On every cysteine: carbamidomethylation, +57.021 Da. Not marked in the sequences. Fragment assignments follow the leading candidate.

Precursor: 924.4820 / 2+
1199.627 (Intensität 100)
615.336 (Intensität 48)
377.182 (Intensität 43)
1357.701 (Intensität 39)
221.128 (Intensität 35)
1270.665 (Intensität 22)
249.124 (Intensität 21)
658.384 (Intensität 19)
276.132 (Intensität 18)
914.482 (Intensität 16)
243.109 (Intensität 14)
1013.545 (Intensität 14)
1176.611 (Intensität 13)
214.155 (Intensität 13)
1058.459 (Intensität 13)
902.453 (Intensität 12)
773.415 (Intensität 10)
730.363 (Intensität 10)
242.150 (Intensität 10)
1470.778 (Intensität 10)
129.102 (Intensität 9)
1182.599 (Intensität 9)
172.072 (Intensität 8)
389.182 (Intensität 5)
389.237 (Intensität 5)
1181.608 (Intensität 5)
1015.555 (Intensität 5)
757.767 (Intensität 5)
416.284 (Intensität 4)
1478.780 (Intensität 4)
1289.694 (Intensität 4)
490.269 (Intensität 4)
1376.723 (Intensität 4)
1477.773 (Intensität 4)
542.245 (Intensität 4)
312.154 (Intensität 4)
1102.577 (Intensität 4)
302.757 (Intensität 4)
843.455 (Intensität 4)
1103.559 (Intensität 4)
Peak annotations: 129.102 is y1-H2O, 172.072 is b2, 243.109 is b3, 389.237 is y3, 615.336 is y5, 730.363 is y6, 843.455 is y7, 914.482 is y8, 1013.545 is y9, 1176.611 is y10, 1289.694 is y11, 1376.723 is y12, 1477.773 is y13, 1478.780 is y13 M+1
Best match: NGAQTSLYVALDPELEK - 90%
Elemental formula: C81H130N20O29 | Theoretical neutral mass: 1846.9313 Da | Precursor mass error: +9.8 ppm | Bond coverage: 12 of 16 | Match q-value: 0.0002 | Protein: NADP-retinol dehydrogenase (CG30491;CG30495, Q7JUS1) | Protein positions: 272-288 | Neutral mass: 1846.949 Da | Residues the ladder does not order: N1-G2, P13-E14, L15-K17
Further peaks fit a co-eluting peptide: TFQISAPSLEDNGAGVLK, charge 2, m/z 923.98; its peaks: 249.124 is b2, 377.182 is b3, 416.284 is y4, 658.384 is y7, 773.415 is y8, 902.453 is y9, 1102.577 is y11, 1199.627 is y12, 1270.665 is y13, 1357.701 is y14, 1470.778 is y15

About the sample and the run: The sample is from Drosophila melanogaster. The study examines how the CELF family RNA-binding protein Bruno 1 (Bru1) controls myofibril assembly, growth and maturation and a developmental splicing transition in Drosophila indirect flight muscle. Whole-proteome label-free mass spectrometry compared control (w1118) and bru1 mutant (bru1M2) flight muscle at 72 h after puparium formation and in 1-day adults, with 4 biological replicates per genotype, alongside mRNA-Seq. Sample conditions: material: flight muscle. Digestion: trypsin. MS/MS on Q Exactive HF, fragmentation by HCD.